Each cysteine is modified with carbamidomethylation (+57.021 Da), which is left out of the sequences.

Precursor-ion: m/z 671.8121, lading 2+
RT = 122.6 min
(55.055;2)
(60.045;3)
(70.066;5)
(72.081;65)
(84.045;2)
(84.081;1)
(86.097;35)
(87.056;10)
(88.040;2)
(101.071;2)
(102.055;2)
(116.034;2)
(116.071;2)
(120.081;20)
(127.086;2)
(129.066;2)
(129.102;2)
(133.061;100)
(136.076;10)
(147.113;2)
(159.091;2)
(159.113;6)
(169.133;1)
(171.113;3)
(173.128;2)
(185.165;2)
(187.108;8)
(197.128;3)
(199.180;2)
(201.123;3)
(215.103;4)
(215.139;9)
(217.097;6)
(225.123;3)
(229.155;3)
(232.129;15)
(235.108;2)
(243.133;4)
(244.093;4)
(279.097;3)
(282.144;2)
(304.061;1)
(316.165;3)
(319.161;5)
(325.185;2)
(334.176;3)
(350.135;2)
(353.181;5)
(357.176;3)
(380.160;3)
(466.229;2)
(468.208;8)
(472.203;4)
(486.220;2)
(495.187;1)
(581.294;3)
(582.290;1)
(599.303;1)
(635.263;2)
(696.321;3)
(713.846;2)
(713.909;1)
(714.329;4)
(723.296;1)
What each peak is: y1 (133.061), y2 (232.129), y3 (319.161), y4 (466.229), b2 (243.133), b5 (486.220), b6 (599.303), b7 (714.329), y1-17 (116.034), y2-17 (215.103), b2-18 (225.123), b3-18 (282.144), b4-18 (353.181), b5-18 (468.208), b6-18 (581.294), b7-18 (696.321), a1 (102.055), a2 (215.139), internal-GA-28 (101.071), internal-GA (129.066), internal-SV-28 (159.113), internal-IG (171.113), internal-SV (187.108), internal-FS-18 (217.097), internal-FS (235.108), internal-GAD (244.093), internal-DY (279.097), internal-FSV-18 (316.165), internal-FSV (334.176), internal-IGAD (357.176), imm. S (60.045), imm. V (72.081), imm. E-18 (84.045), imm. L/I (86.097), imm. N (87.056), imm. D (88.040), imm. F (120.081), imm. Y (136.076)
Top candidate: EIGADLDYFSVN
Chance of being right: 99%
Modified residues: none | Precursor mass error: +0.6 ppm | Intensity explained: 87% | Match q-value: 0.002 | From protein: malate dehydrogenase (CNAG_03266, J9VPV1) | Protein's organism: Cryptococcus neoformans | Measured neutral mass: 1341.610 Da | Order not shown by the fragments: E1-I2, G3-D5

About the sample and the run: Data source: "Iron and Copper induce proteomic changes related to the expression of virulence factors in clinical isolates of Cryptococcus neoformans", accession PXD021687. The origin of the sample is Cryptococcus neoformans VNI. Sample conditions: strain: clinical isolate 2807 (VNI); material: cytoplasmic protein extract of yeast cells; medium: minimal medium. Proteolysis: trypsin. Source instrument: Q Exactive HF.